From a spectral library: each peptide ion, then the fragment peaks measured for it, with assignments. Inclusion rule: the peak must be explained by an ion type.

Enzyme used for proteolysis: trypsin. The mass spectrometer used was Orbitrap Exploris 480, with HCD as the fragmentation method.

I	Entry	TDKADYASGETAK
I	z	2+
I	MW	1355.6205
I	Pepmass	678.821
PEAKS
129.103(100%) = y1-H2O
130.087(4%) = y1-NH3
147.113(14%) = y1
189.088(4%) = a2
217.083(8%) = b2
218.151(10%) = y2
244.131(9%) = int(DK)
315.168(5%) = int(DKA)
319.200(15%) = y3
327.169(9%) = b3-H2O
345.178(6%) = b3
398.208(13%) = b4-H2O
416.216(22%) = b4
505.262(10%) = y5
531.243(19%) = b5
562.276(4%) = y11-NH3++
562.777(4%) = y11-NH3++ iso1
570.783(77%) = y11++
592.296(24%) = y6
628.298(19%) = y12++
663.334(36%) = y7
669.818(22%) = precursor-H2O++
670.312(16%) = precursor-NH3++
694.310(12%) = b6
765.342(6%) = b7
826.401(40%) = y8
941.426(71%) = y9
994.451(6%) = y10-H2O
1012.464(84%) = y10
1038.445(4%) = b10
1140.560(12%) = y11
1210.537(3%) = b12
Match confidence: 99%

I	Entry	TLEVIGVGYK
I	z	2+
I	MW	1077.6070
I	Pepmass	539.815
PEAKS
129.103(9%) = y1-H2O
130.087(3%) = y1-NH3
136.077(2%) = immonium Y
147.114(5%) = y1
187.145(100%) = a2
197.131(2%) = b2-H2O
201.125(3%) = int(EV-CO)
215.140(32%) = b2
229.120(2%) = int(EV)
243.135(4%) = int(LE)
310.176(3%) = y2
342.205(2%) = int(LEV)
344.184(14%) = b3
349.191(3%) = y3-H2O
367.200(14%) = y3
399.228(3%) = int(EVIG)
443.253(4%) = b4
466.269(4%) = y4
523.291(28%) = y5
636.375(28%) = y6
735.445(25%) = y7
846.478(8%) = y8-H2O
864.488(66%) = y8
977.574(3%) = y9
Match confidence: 99%